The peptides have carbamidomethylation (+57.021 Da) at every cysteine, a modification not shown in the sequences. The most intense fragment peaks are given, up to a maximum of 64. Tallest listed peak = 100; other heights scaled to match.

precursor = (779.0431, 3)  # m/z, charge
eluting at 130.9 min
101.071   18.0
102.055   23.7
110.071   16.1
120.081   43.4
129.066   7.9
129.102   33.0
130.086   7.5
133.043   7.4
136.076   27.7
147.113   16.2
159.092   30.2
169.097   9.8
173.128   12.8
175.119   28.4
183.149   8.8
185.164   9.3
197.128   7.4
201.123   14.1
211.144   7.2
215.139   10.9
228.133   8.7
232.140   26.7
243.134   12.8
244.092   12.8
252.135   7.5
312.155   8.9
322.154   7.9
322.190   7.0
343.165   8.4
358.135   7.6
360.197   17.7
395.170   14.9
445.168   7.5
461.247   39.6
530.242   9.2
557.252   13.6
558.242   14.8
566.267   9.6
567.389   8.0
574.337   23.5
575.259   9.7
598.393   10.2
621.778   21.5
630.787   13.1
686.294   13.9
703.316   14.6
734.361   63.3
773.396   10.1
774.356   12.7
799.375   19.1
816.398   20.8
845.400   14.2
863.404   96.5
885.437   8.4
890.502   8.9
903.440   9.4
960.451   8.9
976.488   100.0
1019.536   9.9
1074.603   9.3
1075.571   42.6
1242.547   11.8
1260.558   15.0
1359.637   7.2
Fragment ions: {"y1 +R": 175.119, "y2 +G": 232.140, "y3 +Q": 360.197, "y4 +T": 461.247, "y5 +I": 574.337, "y6 +C": 734.361, "y7 +E": 863.404, "y8 +I": 976.488, "y9 +V": 1075.571, "b4": 575.259, "b5 +Q": 703.316, "b6 +L": 816.398, "b7 +S": 903.440, "b10 +NNE": 1260.558, "b11 +V": 1359.637, "y7-H2O": 845.400, "b3-NH3": 395.170, "b4-H2O": 557.252, "b4-NH3": 558.242, "b5-NH3": 686.294, "b6-NH3": 799.375, "b7-H2O": 885.437, "b10-H2O": 1242.547, "a1": 101.071, "int LS-CO": 173.128, "int IT-H2O": 197.128, "int LS": 201.123, "int IT": 215.139, "int IE": 243.134, "int NE": 244.092, "int NNE": 358.135, "int SNNE": 445.168, "E immonium": 102.055, "C(cam) immonium": 133.043, "Y immonium": 136.076, "W immonium": 159.092}
Top hit: QPWYQLSNNEVIECITQGR
Reliability: 99%
Formula: C101H155N29O33S | Error: +0.5 ppm | Backbone bonds with an ion: 13 of 18 | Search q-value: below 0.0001 | Protein match: BDNF/NT-3 growth factors receptor (Ntrk2, P15209) | Protein positions: 751-769 | Taxon: Mus musculus | Neutral mass: 2334.107 Da | Stretches of unproven order: Q1-Y4, N8-E10

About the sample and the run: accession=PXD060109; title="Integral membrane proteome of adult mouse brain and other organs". The sample originates from Mus musculus. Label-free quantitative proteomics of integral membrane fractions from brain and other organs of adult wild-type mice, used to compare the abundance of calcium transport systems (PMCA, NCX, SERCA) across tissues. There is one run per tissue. The peptides come from proteins digested with trypsin.